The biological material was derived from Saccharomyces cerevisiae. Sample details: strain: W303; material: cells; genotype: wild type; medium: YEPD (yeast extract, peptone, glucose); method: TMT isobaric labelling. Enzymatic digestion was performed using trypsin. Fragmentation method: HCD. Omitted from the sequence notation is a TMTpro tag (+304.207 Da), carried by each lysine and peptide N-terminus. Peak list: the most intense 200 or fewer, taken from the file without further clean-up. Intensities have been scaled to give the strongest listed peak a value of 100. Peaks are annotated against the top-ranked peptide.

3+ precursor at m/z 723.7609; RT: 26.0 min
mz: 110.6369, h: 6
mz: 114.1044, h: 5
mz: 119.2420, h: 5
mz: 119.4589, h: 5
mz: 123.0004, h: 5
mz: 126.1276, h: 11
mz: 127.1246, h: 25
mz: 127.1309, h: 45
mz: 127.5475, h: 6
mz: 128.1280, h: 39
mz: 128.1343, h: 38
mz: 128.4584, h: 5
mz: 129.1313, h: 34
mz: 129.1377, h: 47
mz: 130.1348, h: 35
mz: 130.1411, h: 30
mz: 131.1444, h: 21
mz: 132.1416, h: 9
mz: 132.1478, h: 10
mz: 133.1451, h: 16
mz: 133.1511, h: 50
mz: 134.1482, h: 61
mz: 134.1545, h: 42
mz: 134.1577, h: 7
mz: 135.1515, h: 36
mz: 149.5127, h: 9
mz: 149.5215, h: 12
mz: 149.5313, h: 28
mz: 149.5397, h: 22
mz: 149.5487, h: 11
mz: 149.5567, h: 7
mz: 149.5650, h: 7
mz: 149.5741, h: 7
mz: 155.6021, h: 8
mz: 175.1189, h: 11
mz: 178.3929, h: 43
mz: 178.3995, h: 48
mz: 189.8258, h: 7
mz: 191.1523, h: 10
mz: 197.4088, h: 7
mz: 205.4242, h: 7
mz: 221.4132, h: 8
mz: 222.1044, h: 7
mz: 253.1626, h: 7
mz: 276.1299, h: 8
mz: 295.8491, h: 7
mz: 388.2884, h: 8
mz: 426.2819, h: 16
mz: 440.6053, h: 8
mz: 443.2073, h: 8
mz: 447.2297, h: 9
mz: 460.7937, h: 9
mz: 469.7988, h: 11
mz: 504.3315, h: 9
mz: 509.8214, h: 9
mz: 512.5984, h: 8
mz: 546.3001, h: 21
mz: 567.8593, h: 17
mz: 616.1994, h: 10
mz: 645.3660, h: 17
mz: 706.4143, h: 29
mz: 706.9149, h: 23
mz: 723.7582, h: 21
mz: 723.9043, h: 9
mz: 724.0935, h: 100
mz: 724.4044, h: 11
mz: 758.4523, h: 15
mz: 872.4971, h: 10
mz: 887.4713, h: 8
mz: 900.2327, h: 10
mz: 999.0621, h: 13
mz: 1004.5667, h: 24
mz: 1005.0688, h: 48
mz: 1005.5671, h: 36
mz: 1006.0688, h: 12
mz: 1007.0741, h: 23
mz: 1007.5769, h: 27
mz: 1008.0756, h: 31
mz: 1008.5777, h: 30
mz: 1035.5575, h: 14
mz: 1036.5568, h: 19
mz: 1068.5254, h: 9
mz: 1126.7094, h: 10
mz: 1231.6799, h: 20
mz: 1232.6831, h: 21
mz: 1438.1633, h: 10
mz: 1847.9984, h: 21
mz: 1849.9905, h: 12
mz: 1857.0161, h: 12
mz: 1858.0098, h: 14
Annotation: 126.1276 -> reporter, 127.1246 -> reporter, 127.1309 -> reporter, 128.1280 -> reporter, 128.1343 -> reporter, 129.1313 -> reporter, 129.1377 -> reporter, 130.1348 -> reporter, 130.1411 -> reporter, 131.1444 -> reporter, 132.1416 -> reporter, 132.1478 -> reporter, 133.1451 -> reporter, 133.1511 -> reporter, 134.1482 -> reporter, 134.1545 -> reporter, 134.1577 -> reporter, 135.1515 -> reporter, 175.1189 -> y_1, 426.2819 -> b_2²⁺, 447.2297 -> y_4, 460.7937 -> b_3-H2O²⁺, 469.7988 -> b_3²⁺, 546.3001 -> y_5, 567.8593 -> b_5²⁺, 645.3660 -> y_6, 706.4143 -> b_7²⁺, 706.9149 -> b_7²⁺ isotope, 723.7582 -> p³⁺, 758.4523 -> y_7, 872.4971 -> y_8, 1035.5575 -> y_9, 1231.6799 -> y_11, 1232.6831 -> y_11 isotope
Leading candidate: KNSPVYNIVVANSR [confident, 99%]
Modified residues: only the fixed ones
Formula: C84[13C]14H163N23[15N]4O27
Error: +2.1 ppm
Explained intensity: 49%
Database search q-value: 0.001
Measured neutral mass: 2168.261 Da
Residues the ladder does not order: K1-N2, P4-V5, A11-S13